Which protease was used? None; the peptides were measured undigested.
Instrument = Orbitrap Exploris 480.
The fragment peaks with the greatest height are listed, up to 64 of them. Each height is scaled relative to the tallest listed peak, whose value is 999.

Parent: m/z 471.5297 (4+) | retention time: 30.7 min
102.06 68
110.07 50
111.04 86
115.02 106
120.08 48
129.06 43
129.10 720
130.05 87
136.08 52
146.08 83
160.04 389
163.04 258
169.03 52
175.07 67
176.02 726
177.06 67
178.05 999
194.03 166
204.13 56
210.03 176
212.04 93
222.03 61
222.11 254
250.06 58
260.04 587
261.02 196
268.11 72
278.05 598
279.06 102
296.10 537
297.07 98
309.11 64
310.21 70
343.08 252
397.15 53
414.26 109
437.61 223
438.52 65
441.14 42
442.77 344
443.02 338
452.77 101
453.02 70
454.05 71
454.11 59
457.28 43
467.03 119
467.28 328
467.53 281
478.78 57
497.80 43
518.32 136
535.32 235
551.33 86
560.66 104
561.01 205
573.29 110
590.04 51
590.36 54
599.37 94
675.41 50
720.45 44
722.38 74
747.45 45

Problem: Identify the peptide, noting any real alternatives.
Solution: DSKIELKLEKREPLKG, 99%

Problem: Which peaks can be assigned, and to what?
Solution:
imm E	102.06
a2	175.07
y2	204.13
y7^2	414.26
y11^3	437.61
y15^4	442.77
y15^4 M+1	443.02
p-H2O^4	467.03
p-NH3^4	467.28
p-NH3^4 M+1	467.53
y8^2	478.78
y13^3	518.32
y9^2	535.32
b14^3	560.66
y14^3	561.01
b5	573.29
y15^3	590.04
y10-H2O^2	590.36
y10^2	599.37